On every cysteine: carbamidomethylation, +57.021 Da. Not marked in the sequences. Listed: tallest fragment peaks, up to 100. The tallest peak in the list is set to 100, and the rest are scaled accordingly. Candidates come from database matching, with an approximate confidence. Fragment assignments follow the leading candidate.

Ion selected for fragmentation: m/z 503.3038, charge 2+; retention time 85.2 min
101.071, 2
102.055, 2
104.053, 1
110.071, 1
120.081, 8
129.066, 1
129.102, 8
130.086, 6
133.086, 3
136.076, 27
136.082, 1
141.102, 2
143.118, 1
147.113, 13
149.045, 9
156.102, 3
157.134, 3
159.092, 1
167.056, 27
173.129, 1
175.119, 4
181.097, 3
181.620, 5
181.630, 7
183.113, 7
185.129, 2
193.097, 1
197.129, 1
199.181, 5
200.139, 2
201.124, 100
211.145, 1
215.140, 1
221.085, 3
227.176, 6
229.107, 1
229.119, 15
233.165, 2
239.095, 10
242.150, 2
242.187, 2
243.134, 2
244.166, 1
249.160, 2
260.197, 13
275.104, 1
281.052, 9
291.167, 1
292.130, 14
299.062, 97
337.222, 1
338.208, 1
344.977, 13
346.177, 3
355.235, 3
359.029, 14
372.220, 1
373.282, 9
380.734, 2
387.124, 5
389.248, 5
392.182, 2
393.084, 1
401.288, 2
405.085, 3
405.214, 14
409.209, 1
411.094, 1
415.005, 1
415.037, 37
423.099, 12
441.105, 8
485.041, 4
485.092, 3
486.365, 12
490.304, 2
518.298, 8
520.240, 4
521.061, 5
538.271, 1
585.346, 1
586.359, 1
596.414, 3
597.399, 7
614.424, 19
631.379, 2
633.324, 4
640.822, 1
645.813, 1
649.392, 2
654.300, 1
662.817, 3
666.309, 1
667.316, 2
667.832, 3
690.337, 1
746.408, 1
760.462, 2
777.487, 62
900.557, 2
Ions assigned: 147.113 -> y1; 260.197 -> y2; 373.282 -> y3; 486.365 -> y4; 614.424 -> y5; 777.487 -> y6; 389.248 -> y6²⁺; 229.119 -> b2; 392.182 -> b3; 520.240 -> b4; 633.324 -> b5; 746.408 -> b6; 129.102 -> y1-H2O; 130.086 -> y1-NH3; 242.187 -> y2-H2O; 597.399 -> y5-NH3; 760.462 -> y6-NH3; 380.734 -> y6-NH3²⁺; 201.124 -> a2; 199.181 -> internal II-CO; 227.176 -> internal II; 242.150 -> internal QI; 292.130 -> internal YQ; 355.235 -> internal QII; 405.214 -> internal LYQ; 518.298 -> internal LYQI; 101.071 -> immonium Q; 136.076 -> immonium Y
Call: DLYQIILK
Probability correct: 0.99
Modifications: none; Monoisotopic mass: 1004.5906 Da; Precursor error: +2.4 ppm; Explained intensity: 49%; Measured neutral mass: 1004.593 Da; Stretches of unproven order: D1-L2

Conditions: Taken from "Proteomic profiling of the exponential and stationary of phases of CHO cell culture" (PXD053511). Material from Cricetulus griseus was analysed. Sample details: strain: CHO-K1GS (non-antibody producing); material: cell pellet; medium: CD FortiCHO with 4 mM L-glutamine; treatment: cycloheximide before harvest; dose: 100 µg/ml for 5 min; time: 96 h (exponential phase). The sample was digested using trypsin. Instrument and fragmentation method: Orbitrap Eclipse, HCD.